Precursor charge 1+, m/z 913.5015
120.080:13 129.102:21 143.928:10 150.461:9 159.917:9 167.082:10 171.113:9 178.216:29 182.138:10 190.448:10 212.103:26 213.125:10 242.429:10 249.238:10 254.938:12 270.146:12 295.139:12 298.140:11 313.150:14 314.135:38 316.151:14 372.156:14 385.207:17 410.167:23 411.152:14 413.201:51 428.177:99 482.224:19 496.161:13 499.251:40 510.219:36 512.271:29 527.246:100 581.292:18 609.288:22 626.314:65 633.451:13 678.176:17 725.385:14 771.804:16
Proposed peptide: NPTDVVVAV (high, 99%)
Formula: C40H68N10O14
Calculated monoisotopic mass: 912.4916 Da
Error: +2.8 ppm
Share of listed intensity explained: 66%
Bond coverage: 6 of 8
Protein match: Neuropilin-1 (NRP1, O14786)
Organism: Homo sapiens
Measured neutral mass: 912.494 Da
Residues whose order the peaks leave open: N1-P2, A8-V9
Peak labels:
  212.103 b2
  313.150 b3
  428.177 b4
  527.246 b5
  626.314 b6
  725.385 b7
  171.113 y2-H2O
  410.167 b4-H2O
  411.152 b4-NH3
  510.219 b5-NH3
  609.288 b6-NH3
  499.251 a5
  298.140 internal TDV-H2O
  314.135 internal PTD
  316.151 internal TDV
  413.201 internal PTDV
  512.271 internal PTDVV

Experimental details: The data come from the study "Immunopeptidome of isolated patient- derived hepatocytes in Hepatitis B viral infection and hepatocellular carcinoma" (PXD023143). Sample organism: Homo sapiens. Recorded for this sample: extract: HLA-I bound peptides (immunoprecipitation). Was there a digestion step? No, the peptides were measured without protease treatment. The peptide ions were fragmented by HCD; the mass spectrometer was Orbitrap Fusion Lumos.